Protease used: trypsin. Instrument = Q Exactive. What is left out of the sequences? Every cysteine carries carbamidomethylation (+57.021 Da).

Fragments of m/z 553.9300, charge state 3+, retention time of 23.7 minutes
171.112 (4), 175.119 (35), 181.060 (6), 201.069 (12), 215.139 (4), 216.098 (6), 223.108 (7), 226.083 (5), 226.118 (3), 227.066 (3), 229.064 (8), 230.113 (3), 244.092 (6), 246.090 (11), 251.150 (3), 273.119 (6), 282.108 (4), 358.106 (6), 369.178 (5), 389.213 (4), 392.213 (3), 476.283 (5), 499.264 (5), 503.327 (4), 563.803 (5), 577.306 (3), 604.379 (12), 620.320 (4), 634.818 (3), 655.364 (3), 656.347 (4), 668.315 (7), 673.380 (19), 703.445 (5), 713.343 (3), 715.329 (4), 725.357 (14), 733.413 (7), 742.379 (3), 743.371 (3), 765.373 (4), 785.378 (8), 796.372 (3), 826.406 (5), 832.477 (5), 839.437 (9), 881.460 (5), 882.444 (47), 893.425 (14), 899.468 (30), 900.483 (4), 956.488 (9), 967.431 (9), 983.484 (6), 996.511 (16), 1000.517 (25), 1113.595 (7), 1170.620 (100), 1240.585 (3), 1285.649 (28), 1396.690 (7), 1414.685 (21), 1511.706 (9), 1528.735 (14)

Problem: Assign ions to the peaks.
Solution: y1 +R (175.119), y3 +VD (389.213), y5 +QR (673.380), y7 +PE (899.468), y8 +T (1000.517), y9 +L (1113.595), y10 +G (1170.620), y11 +D (1285.649), y12 +E (1414.685), y13 +N (1528.735), b2 +MN (246.090), y2-NH3 (273.119), y5-H2O (655.364), y5-NH3 (656.347), y7-H2O (881.460), y7-NH3 (882.444), y8-NH3 (983.484), y10-NH3^2+ (577.306), y11-NH3^2+ (634.818), y12-H2O (1396.690), y13-NH3 (1511.706), b2-NH3 (229.064), b3-NH3 (358.106), GL internal (171.112), LT internal (215.139), NE-CO internal (216.098), NE-H2O internal (226.083), NE internal (244.092), QRVD internal (499.264), PEQRVD internal (725.357)

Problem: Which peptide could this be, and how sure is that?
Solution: MNEDGLTPEQRVDR
ID confidence: 99%
Further peaks fit a co-eluting peptide: SGQVLEVTGSK (2+, m/z 552.80): y4 (392.213), y6 (620.320), y7 (733.413), y8 (832.477)